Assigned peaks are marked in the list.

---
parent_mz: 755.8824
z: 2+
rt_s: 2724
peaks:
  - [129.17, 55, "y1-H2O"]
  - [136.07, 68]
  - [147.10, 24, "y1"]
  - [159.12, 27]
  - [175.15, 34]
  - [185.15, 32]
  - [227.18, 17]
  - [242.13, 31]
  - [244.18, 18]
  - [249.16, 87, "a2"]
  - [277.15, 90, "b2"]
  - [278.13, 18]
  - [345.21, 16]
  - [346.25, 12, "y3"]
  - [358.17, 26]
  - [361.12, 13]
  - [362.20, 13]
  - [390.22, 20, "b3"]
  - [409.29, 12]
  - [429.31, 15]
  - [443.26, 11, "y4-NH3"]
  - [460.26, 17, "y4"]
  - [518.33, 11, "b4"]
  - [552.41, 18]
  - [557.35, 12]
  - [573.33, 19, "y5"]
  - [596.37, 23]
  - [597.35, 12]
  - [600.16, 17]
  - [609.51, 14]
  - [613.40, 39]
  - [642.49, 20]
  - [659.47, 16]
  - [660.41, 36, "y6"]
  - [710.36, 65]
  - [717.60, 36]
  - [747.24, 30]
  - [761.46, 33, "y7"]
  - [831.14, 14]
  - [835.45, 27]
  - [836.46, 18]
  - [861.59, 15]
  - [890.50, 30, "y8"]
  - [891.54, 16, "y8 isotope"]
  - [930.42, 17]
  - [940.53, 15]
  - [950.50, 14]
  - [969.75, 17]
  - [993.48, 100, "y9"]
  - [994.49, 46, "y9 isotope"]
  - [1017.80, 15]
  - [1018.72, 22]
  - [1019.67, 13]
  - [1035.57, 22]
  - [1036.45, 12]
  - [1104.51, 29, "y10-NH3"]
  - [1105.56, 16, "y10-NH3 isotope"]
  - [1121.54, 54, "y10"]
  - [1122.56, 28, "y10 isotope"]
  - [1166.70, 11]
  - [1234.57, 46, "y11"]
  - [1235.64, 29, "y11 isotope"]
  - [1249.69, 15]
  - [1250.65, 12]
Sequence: YLLQCETSLNQAK (0.99)
PTMs: none
Elemental formula: C65H107N17O22S
Monoisotopic mass: 1509.7497 Da
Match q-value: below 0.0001
Protein: Centrosome-associated protein ALMS1 (Alms1, Q8K4E0)
Position in protein: 1641-1653

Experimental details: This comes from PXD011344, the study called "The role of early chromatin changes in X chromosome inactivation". organism=Mus musculus. Recorded for this sample: strain: TX1072 female embryonic stem cell line or derived clone; material: embryonic stem cell nuclear extract; extract: anti-FLAG immunoprecipitation, on-bead digest. Protein digestion was performed with trypsin. Instrument: Orbitrap Fusion, HCD. The fragment scans are low resolution (about ±0.5 m/z).